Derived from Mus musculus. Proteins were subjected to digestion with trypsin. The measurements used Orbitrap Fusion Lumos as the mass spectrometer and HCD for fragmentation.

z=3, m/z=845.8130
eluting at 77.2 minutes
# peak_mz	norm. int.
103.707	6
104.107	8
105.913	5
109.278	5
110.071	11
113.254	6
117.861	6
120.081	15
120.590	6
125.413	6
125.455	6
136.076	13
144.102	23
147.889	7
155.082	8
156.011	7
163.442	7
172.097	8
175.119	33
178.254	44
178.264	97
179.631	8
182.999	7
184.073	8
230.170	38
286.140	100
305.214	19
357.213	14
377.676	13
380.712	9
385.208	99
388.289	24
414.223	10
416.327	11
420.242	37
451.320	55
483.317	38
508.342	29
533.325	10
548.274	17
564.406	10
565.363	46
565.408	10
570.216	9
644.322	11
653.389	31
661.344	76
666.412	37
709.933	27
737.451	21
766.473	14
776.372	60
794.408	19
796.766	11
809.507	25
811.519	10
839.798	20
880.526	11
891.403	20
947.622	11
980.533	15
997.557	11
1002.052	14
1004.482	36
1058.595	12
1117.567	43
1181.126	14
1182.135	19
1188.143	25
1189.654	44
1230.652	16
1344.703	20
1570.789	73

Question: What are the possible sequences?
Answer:
1. (tmtpro)-DLK(tmtpro)PENILLDDNMQIR, 99%

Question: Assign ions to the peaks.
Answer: 175.119 y1, 305.214 intact tag, 420.242 b1, 483.317 b3^2, 533.325 b2, 644.322 y5-NH3, 653.389 b6^2, 661.344 y5, 709.933 b7^2, 766.473 b8^2, 776.372 y6, 839.798 prec-H2O^3, 880.526 b10^2, 891.403 y7, 947.622 b3-H2O, 1002.052 y14^2, 1004.482 y8, 1058.595 y15^2, 1117.567 y9, 1230.652 y10, 1344.703 y11, 1570.789 y13